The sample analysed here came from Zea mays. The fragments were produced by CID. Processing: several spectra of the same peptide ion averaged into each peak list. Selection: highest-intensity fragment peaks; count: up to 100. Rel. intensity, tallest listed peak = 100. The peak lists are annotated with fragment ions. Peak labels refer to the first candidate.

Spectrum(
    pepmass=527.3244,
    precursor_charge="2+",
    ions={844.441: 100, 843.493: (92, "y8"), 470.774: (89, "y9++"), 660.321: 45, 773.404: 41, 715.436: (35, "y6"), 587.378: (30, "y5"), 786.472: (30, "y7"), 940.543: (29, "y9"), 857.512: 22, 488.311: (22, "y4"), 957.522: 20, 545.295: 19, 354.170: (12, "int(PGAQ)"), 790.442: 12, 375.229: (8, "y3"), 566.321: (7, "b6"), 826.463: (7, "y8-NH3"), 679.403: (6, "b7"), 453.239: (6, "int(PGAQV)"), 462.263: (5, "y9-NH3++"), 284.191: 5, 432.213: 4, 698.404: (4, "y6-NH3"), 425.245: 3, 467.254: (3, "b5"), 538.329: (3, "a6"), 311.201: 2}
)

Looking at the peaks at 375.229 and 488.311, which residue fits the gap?
A gap of 113.082 fits leucine or isoleucine (L/I), residue mass 113.084.

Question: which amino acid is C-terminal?
R (arginine).

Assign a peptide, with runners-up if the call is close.
LPGAQVLLSR, 99%